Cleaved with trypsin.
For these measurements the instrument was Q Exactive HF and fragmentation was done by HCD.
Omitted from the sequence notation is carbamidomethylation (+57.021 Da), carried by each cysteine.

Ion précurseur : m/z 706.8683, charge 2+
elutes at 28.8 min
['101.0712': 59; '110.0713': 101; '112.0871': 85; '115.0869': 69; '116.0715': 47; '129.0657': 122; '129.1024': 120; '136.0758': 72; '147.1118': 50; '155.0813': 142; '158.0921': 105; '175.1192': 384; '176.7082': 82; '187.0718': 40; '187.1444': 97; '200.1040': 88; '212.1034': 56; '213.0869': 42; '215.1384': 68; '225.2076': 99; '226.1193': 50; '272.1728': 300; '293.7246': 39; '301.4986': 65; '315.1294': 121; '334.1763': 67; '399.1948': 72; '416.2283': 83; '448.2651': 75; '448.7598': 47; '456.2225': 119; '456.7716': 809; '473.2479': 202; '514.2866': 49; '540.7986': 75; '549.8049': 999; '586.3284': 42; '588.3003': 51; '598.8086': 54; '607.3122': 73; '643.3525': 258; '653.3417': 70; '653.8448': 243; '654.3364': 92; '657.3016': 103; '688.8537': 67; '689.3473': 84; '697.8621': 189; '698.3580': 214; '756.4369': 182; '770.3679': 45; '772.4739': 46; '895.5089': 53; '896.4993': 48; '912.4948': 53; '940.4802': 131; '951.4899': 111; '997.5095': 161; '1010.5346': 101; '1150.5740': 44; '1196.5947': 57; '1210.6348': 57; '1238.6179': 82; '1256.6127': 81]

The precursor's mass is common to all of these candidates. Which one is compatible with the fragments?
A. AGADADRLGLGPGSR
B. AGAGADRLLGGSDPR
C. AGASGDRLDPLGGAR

A
Matched b and y ions: 18 for A, 6 for B and 5 for C.

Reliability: firm, 99%
Interpreted peaks:
  175.1192 y1
  416.2283 y4
  473.2479 y5
  586.3284 y6
  643.3525 y7
  756.4369 y8
  456.7716 y9^2
  514.2866 y10^2
  549.8049 y11^2
  607.3122 y12^2
  129.0657 b2
  200.1040 b3
  315.1294 b4
  657.3016 b7
  770.3679 b8
  940.4802 b10
  997.5095 b11
  1238.6179 b14
  158.0921 y1-17
  399.1948 y4-17
  456.2225 y5-17
  895.5089 y9-17
  448.2651 y9-17^2
  1010.5346 y10-17
  540.7986 y11-18^2
  1196.5947 y12-17
  598.8086 y12-17^2
  101.0712 a2
  912.4948 a10
  697.8621 precursor-18^2
  698.3580 precursor-17^2
  155.0813 internal GP
  187.0718 internal AD
  212.1034 internal GPG
  112.0871 imm. R-17